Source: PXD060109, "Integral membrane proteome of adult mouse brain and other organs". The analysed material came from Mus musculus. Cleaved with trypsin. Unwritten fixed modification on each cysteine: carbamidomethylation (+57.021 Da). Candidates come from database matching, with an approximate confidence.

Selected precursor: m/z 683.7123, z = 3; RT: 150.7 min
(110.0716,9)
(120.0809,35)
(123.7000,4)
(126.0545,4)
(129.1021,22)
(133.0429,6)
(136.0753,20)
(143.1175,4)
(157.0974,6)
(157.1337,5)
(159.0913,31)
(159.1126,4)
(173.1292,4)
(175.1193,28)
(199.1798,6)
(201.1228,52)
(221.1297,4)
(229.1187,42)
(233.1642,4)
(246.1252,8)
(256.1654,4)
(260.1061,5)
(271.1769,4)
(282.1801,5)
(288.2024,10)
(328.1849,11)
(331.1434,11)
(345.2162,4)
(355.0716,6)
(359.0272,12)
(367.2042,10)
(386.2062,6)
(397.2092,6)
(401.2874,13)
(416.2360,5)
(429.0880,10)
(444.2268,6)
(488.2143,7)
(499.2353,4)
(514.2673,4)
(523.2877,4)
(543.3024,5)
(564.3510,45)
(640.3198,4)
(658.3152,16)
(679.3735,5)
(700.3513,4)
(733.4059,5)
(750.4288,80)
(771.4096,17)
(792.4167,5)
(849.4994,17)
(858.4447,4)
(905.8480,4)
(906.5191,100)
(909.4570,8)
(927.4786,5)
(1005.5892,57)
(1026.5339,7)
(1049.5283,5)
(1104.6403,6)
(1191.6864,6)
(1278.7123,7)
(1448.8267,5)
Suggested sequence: DLVCLGLSSVVGVWYLLR
Conf.: almost certain
Error: +1.1 ppm; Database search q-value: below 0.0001; Measured neutral mass: 2048.115 Da; Order taken from the database: D1-L2, S9-V10
Labelled peaks:
internal VG-CO: 129.10
imm. C(cam): 133.04
imm. Y: 136.08
internal VG: 157.10
imm. W: 159.09
y1+: 175.12
a2+: 201.12
b2+: 229.12
internal VVG: 256.17
internal VC: 260.11
y2-NH3+: 271.18
y2+: 288.20
b3+: 328.18
internal CLG: 331.14
y5-NH3++: 367.20
y3+: 401.29
internal CLGL: 444.23
b4+: 488.21
y4+: 564.35
b6-H2O+: 640.32
b6+: 658.32
y5-NH3+: 733.41
y5+: 750.43
b7+: 771.41
y6+: 849.50
b8+: 858.44
y7+: 906.52
y8+: 1005.59
b10-H2O+: 1026.53
y10+: 1191.69
y11+: 1278.71
y13+: 1448.83